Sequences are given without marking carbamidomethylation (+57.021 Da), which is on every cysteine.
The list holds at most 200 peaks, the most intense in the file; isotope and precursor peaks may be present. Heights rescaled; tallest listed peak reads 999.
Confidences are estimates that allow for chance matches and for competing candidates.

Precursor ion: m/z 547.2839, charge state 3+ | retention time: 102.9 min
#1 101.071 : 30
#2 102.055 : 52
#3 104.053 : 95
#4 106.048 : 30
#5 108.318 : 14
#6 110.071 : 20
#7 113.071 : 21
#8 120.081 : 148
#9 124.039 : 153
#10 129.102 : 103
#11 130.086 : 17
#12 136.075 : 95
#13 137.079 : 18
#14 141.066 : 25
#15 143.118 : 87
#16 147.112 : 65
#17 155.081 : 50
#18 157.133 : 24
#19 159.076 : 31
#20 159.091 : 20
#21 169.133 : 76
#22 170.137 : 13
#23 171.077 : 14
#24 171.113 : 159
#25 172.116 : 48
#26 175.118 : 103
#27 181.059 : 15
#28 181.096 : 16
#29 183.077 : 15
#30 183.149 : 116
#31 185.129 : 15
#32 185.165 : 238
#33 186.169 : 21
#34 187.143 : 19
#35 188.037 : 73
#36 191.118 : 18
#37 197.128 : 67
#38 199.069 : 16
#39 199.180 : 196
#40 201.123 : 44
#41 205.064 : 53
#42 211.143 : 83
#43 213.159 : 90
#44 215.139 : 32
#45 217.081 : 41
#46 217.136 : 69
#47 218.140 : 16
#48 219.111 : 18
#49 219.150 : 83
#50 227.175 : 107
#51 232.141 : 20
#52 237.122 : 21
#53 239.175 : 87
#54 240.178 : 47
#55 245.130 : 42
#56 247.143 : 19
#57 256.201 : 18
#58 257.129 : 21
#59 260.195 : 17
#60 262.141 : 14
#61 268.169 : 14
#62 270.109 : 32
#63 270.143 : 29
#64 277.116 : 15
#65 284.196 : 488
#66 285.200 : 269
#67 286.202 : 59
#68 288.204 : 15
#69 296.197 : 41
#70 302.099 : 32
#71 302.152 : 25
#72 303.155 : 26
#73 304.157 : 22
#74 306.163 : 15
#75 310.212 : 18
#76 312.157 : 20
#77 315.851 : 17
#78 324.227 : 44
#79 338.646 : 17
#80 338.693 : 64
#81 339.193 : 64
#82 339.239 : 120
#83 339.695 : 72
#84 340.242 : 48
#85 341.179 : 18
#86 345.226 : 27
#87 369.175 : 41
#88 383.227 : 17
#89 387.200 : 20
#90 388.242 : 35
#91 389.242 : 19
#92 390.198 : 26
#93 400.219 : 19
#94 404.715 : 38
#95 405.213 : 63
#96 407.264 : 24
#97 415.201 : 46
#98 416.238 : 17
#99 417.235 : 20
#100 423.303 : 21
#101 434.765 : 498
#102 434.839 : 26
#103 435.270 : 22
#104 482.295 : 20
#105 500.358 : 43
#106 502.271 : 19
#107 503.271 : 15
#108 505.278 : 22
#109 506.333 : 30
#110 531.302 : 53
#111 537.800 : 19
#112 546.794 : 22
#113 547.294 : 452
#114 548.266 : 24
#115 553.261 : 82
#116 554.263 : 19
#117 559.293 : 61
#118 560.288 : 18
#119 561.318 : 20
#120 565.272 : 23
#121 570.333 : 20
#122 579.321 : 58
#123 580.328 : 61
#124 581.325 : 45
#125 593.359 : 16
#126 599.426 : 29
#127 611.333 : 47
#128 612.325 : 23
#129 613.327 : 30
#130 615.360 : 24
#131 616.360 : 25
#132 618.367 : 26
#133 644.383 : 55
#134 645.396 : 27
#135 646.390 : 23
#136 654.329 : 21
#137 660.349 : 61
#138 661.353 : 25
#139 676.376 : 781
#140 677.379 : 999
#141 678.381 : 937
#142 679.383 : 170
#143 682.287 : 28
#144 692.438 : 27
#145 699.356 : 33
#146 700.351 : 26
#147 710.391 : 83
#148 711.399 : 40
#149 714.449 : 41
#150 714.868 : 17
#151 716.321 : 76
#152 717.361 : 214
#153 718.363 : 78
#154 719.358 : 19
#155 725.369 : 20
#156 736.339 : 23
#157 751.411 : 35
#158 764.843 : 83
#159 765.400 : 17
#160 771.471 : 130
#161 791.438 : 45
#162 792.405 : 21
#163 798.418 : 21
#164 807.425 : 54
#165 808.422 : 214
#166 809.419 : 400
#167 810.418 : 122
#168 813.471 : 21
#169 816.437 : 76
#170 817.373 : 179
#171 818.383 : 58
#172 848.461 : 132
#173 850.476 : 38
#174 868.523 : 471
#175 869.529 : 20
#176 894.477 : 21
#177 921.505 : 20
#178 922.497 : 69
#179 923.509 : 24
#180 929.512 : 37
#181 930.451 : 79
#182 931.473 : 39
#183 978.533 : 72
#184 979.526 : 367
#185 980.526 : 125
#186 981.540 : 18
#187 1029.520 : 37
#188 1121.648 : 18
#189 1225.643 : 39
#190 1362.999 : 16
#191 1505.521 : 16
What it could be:
  GM(ox)PIPVVITYYQDK, probability 0.90
Chemical formula: C76H118N16O22S
Calculated mass: 1638.8327 Da
Matched intensity: 9%
Backbone bonds with an ion: 10 of 13
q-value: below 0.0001
Fragment matches:
ion	m/z
immonium Q	101.071
immonium M	104.053
y1-H2O	129.102
y1-NH3	130.086
immonium Y	136.075
immonium Y iso1	137.079
b2-CH4SO	141.066
y1	147.112
b2	205.064
y2	262.141
y3	390.198
b4	415.201
y4	553.261
y4 iso1	554.263
y10^2+	613.327
b7-CH4SO	646.390
b7	710.391
b7 iso1	711.399
y5	716.321
y6	817.373
y6 iso1	818.383
y7	930.451
y8	1029.520
y10	1225.643
Probably co-isolated: ILPGDVVLLR/2 at m/z 547.85, with y1 175.118, b2 227.175, y2 288.204, b3 324.227, y4 500.358, y5 599.426, y6 714.449, y7 771.471, y8 868.523

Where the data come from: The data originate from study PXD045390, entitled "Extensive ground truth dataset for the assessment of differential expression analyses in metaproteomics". Protein cleavage by trypsin. Spectra were recorded on Orbitrap Exploris 480 using HCD fragmentation.